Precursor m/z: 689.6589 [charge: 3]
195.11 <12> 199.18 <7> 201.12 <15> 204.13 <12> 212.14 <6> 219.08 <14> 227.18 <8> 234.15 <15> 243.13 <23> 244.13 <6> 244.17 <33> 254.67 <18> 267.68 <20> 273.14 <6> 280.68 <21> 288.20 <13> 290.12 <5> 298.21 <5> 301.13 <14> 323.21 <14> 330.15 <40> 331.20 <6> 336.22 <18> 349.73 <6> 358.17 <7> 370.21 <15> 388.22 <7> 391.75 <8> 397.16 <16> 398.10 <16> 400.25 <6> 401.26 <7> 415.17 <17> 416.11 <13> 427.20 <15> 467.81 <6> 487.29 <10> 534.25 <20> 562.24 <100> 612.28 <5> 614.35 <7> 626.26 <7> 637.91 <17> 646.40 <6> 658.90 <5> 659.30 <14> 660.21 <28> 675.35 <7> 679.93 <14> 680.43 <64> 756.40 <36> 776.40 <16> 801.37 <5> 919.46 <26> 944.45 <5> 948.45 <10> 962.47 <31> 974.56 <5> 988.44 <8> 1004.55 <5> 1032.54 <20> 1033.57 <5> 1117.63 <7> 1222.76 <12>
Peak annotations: 244.13: internal-SVG, 244.17: y2, 273.14: a2, 290.12: internal-TGM, 301.13: b2, 330.15: b5²⁺, 331.20: y3, 370.21: y4-H2O, 388.22: y4, 397.16: b3-H2O, 415.17: b3, 487.29: y5, 534.25: a4, 562.24: b4, 659.30: b5, 675.35: y7, 776.40: y8, 944.45: y10-H2O, 962.47: y10, 988.44: b8-H2O
Best match: HYNFPPYSVGETGMVGSPK (near certain)
Mods: none
Chemical formula: C94H135N23O28S
Calculated mass: 2065.9568 Da
Error: -0.9 ppm
Bond coverage: 11 of 18
Observed mass: 2065.955 Da
Residues the ladder does not order: H1-Y2, P6-V9, G10-E11, G13-M14, P18-K19

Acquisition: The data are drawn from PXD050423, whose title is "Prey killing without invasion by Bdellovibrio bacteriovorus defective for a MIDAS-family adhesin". The sample: organism: Escherichia coli prey with Bdellovibrio bacteriovorus predator; strain: B. bacteriovorus HD100 Δbd0875 on E. coli S17-1; material: empty bdelloplasts enriched by Percoll gradient; genotype: predator deletion of bd0875 (MIDAS adhesin). The digesting enzyme was trypsin. The measurements used Q Exactive as the mass spectrometer and HCD for fragmentation.